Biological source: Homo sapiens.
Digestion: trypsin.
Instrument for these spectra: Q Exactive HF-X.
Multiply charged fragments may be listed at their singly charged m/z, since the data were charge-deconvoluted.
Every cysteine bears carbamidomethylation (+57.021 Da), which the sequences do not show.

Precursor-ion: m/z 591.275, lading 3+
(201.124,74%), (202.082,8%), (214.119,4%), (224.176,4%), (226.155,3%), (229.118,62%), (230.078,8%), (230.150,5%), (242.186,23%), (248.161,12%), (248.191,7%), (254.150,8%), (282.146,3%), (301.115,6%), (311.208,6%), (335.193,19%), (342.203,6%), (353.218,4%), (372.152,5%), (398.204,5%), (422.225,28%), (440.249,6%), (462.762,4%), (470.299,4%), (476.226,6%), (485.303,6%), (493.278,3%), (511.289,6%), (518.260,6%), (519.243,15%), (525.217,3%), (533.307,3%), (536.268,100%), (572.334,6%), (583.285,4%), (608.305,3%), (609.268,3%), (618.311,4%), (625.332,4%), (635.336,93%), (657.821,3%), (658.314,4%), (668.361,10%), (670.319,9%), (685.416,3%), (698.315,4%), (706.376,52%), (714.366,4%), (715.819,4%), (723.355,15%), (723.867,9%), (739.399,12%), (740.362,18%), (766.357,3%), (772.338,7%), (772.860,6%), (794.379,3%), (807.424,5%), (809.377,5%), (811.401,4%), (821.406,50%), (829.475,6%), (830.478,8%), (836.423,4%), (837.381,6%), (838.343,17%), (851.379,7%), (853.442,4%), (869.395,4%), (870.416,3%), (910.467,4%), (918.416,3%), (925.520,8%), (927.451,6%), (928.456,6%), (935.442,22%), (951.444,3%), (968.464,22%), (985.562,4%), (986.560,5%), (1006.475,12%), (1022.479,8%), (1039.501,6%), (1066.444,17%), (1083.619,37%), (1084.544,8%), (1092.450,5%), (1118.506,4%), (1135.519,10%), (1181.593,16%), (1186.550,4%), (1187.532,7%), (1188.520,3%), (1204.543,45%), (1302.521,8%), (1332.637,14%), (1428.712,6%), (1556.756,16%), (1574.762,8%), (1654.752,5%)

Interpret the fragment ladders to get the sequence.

Given a precursor m/z of 591.275 and a charge of 3+, the neutral mass equals 1770.803 Da.

The y series is read from the C-terminus and starts from water plus a proton (19.018):
y2 248.161: +229.143 = possibly K + T
y3 335.193: +87.032 = S
y4 422.225: +87.032 = S
y5 536.268: +114.043 = N
y6 635.336: +99.068 = V
y7 706.376: +71.040 = A
y8 821.406: +115.030 = D
y9 935.442: +114.036 = N
y10 1006.475: +71.033 = A
y11 1135.519: +129.044 = E
y12 1302.521: +167.002 = S(+79.97)
MH+ exceeds the last y ion by 469.29, corresponding to a gap of unknown composition

The b series goes from the N-terminus, and its starting value is a proton (1.007):
b2 229.118: +228.111 = possibly D + L/I, or E + V, or M + P
b3 342.203: +113.085 = L/I
b4 470.299: +128.096 = K
b(n) 837.381: +367.082 = a gap of unknown composition
b(n) 1066.444: +229.063 = possibly D + N

These singly charged ions give only part of the sequence: <228.111>LKS[Phospho]EANDAVNSS<229.143>. Read L as L or I.

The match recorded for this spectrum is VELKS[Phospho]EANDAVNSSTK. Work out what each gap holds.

VE weighs 228.111, for the gap of 228.111.
TK weighs 229.143, for the gap of 229.143.
Its calculated mass is 1770.804 Da, and the precursor gives 1770.803.

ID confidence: 99%
Fragment matches: 201.12 (a2+) | 202.08 (internal-NS) | 214.12 (internal-VN) | 229.12 (b2+) | 230.08 (internal-ND) | 230.15 (y2-H2O+) | 242.19 (internal-LK) | 248.16 (y2+) | 301.12 (internal-AND) | 335.19 (y3+) | 342.20 (b3+) | 372.15 (internal-ANDA) | 422.23 (y4+) | 470.30 (b4+) | 518.26 (y5-H2O+) | 519.24 (y5-NH3+) | 525.22 (b9-NH3++) | 536.27 (y5+) | 618.31 (y6-NH3+) | 635.34 (y6+) | 668.36 (b6-H3PO4+) | 706.38 (y7+) | 715.82 (y13++) | 739.40 (b7-H3PO4+) | 809.38 (a7+) | 821.41 (y8+) | 837.38 (b7+) | 853.44 (b8-H3PO4+) | 918.42 (y9-NH3+) | 935.44 (y9+) | 968.46 (b9-H3PO4+) | 1006.48 (y10+) | 1039.50 (b10-H3PO4+) | 1066.44 (b9+) | 1118.51 (y11-NH3+) | 1135.52 (y11+) | 1204.54 (y12-H3PO4+) | 1302.52 (y12+) | 1332.64 (y13-H3PO4+) | 1574.76 (y15-H3PO4+)